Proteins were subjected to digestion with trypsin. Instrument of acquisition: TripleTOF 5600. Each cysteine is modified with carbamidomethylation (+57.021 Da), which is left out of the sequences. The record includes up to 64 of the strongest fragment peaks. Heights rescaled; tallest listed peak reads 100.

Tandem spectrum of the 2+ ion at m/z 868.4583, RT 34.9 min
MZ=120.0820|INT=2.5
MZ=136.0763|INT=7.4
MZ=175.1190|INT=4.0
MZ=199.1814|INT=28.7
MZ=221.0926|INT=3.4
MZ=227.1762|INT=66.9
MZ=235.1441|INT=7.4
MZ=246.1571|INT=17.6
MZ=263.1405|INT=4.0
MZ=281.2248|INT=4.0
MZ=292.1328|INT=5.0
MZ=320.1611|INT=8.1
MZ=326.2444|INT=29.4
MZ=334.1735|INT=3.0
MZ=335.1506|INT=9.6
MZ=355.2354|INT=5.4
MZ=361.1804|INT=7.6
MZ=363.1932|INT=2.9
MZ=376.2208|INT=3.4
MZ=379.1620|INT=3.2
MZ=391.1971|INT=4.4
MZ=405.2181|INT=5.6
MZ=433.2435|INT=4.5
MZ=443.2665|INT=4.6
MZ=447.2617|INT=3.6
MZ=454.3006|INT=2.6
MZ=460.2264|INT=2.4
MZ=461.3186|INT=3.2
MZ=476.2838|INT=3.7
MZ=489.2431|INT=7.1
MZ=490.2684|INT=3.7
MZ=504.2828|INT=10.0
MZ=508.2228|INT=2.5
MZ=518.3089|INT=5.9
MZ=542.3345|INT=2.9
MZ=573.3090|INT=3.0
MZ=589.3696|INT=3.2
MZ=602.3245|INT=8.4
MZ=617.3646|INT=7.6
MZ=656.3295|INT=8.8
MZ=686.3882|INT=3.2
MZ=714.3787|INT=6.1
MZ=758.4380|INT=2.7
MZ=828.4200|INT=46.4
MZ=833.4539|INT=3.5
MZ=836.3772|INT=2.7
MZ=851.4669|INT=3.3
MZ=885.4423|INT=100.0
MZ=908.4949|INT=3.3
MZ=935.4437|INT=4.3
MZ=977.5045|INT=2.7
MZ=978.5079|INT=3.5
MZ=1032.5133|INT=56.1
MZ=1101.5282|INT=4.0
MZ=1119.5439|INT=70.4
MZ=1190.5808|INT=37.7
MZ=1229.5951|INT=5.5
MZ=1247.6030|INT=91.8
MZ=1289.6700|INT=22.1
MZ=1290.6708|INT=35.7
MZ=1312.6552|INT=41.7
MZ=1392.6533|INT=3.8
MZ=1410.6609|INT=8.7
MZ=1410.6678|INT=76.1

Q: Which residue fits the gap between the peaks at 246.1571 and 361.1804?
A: The residue mass of aspartate (D) is 115.0269, which matches the gap of 115.0233.

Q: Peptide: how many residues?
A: Residue count: 16.

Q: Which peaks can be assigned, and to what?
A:
mz,ion
175.1190,y1
246.1571,y2
361.1804,y3
489.2431,y4
602.3245,y5
828.4200,y7
885.4423,y8
1032.5133,y9
1119.5439,y10
1190.5808,y11
1247.6030,y12
1410.6678,y13
227.1762,b2
326.2444,b3
617.3646,b6
851.4669,b8
908.4949,b9
1101.5282,y10-H2O
1229.5951,y12-H2O
1392.6533,y13-H2O
686.3882,b7-H2O
833.4539,b8-H2O
199.1814,a2
589.3696,a6
221.0926,internal-YG
235.1441,internal-VY-CO
263.1405,internal-VY
320.1611,internal-VYG
376.2208,internal-LVY
379.1620,internal-YGAS
391.1971,internal-VYGA
433.2435,internal-LVYG
120.0820,immonium F
136.0763,immonium Y

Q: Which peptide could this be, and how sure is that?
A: ILVYGASFGPELQDAR (confidence 0.99)

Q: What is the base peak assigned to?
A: The ion y8 accounts for m/z 885.4423: the last 8 residues (GPELQDAR), charge 1+.

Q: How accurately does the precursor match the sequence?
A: Theory gives m/z 868.4543; the error is then +4.6 ppm.

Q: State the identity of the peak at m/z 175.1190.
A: The annotation at m/z 175.1190 is y1, which stands for the last residue (R), charge 1+.

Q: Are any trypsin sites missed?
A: There are none.